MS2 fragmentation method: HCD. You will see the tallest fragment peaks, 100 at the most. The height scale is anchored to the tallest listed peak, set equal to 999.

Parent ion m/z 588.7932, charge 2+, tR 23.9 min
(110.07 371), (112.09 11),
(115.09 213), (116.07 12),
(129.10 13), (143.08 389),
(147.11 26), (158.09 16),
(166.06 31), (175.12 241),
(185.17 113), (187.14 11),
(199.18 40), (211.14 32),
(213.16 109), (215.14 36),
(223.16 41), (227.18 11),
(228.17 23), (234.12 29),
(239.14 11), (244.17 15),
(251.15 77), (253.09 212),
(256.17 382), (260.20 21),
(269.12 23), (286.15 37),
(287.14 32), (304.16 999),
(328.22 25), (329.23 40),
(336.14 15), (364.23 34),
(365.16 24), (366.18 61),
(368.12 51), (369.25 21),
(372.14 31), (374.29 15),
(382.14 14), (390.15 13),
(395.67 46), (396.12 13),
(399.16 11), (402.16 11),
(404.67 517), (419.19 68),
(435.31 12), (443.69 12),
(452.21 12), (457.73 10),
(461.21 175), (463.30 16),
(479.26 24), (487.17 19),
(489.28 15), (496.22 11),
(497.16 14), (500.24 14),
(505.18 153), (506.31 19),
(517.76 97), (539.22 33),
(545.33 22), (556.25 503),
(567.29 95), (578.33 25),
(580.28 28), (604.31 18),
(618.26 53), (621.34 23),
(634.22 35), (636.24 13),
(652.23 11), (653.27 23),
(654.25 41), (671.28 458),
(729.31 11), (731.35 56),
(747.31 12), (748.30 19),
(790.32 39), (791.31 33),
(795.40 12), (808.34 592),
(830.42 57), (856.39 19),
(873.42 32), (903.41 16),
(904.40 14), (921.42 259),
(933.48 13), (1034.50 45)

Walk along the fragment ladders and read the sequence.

Precursor m/z = 588.7932, charge = 2+, neutral mass = 1175.572 Da.

Stepping through the y ions from the C-terminus, beginning from water plus a proton (19.018):
y1 175.12: +156.10 = R
y2 304.16: +129.04 = E
y3 419.19: +115.03 = D
y4 556.25: +137.06 = H
y5 671.28: +115.03 = D
y6 808.34: +137.06 = H
y7 921.42: +113.08 = L/I
y8 1034.50: +113.08 = L/I
Final y -> MH+: 142.08 = possibly A + A

Reading from the N-terminal end, the b series starts at a proton (1.007):
b? 143.08: +142.07 = possibly A + A
b? 256.17: +113.09 = L/I
b? 369.25: +113.08 = L/I
b? 506.31: +137.06 = H
b? 621.34: +115.03 = D
b? 873.42: +252.08 = a mass that would fit D + H
The whole peptide (MH+ - H2O) lies 285.15 above the last b ion, matching a mass that would fit E + R, or V + W

These steps get as far as (142.07 Da)LLHDHDER, leaving the gaps open. Read L as L or I.

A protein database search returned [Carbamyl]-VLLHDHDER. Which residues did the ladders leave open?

The gap of 142.07 is [Carbamyl]-V, calculated 142.074.
The whole peptide comes to 1175.568 Da, against 1175.572 measured.

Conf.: 99%
Peak labels: [(304.16, "y2+"), (808.34, "y6+"), (404.67, "y6++"), (556.25, "y4+"), (671.28, "y5+"), (143.08, "b1+"), (256.17, "b2+"), (110.07, "H immonium"), (921.42, "y7+"), (175.12, "y1+"), (115.09, "a1+"), (253.09, "internal HD"), (461.21, "y7++"), (505.18, "internal HDHD"), (517.76, "y8++"), (251.15, "internal LH"), (419.19, "y3+"), (366.18, "internal LHD"), (368.12, "internal DHD"), (395.67, "y6-H2O++"), (1034.50, "y8+"), (654.25, "y5-NH3+"), (223.16, "internal LH-CO"), (199.18, "internal LL-CO"), (790.32, "y6-H2O+"), (286.15, "y2-H2O+"), (364.23, "internal LLH"), (791.31, "y6-NH3+"), (539.22, "y4-NH3+"), (873.42, "b7+"), (287.14, "y2-NH3+"), (580.28, "precursor-NH3++"), (479.26, "internal LLHD"), (228.17, "a2+"), (621.34, "b5+"), (653.27, "y5-H2O+"), (369.25, "b3+"), (506.31, "b4+"), (158.09, "y1-NH3+"), (903.41, "y7-H2O+"), (336.14, "y5++"), (497.16, "internal DHDE"), (904.40, "y7-NH3+"), (382.14, "internal HDE"), (390.15, "internal HDH"), (452.21, "y7-H2O++"), (112.09, "R-NH3 immonium"), (227.18, "internal LL"), (402.16, "y3-NH3+")]